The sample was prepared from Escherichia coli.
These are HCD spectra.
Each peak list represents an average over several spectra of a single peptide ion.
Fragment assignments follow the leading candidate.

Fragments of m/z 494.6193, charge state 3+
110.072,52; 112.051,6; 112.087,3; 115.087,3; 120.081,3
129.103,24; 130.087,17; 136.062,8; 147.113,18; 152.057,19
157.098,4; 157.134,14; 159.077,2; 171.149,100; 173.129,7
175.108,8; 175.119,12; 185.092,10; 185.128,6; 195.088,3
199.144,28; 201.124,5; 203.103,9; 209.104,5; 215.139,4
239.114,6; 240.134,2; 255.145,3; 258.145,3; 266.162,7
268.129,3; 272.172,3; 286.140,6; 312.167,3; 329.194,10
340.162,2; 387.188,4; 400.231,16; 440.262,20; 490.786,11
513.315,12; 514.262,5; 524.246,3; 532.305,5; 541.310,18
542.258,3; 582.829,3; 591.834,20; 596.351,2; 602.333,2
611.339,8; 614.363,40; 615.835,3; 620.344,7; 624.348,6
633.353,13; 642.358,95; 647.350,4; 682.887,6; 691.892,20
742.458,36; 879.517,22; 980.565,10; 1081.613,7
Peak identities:
y1: 175.119
y2: 272.172
y3: 329.194
y4: 400.231
y5: 513.315
y6: 614.363
y7: 742.458
y8: 879.517
y8^2: 440.262
y9: 980.565
y9^2: 490.786
y10: 1081.613
y10^2: 541.310
y11^2: 591.834
y12^2: 642.358
y13^2: 691.892
b2: 199.144
y2-NH3: 255.145
y3-NH3: 312.167
y6-H2O: 596.351
y10-H2O^2: 532.305
y11-H2O^2: 582.829
y12-H2O^2: 633.353
y13-H2O^2: 682.887
a2: 171.149
internal-LA-CO: 157.134
internal-VT-CO: 173.129
internal-TT-CO: 175.108
internal-TT-H2O: 185.092
internal-LA: 185.128
internal-VT: 201.124
internal-TT: 203.103
internal-TL: 215.139
internal-TH: 239.114
internal-HK: 266.162
internal-TTH: 340.162
imm(H): 110.072
imm(R-NH3): 112.087
Peptide call: VVTTTTHKTLAGPR (99%)
Theoretical neutral mass: 1480.8362 Da | Intensity explained: 79% | Cleavages seen: 13 of 13 | Protein match: Serine hydroxymethyltransferase (glyA, P0A825)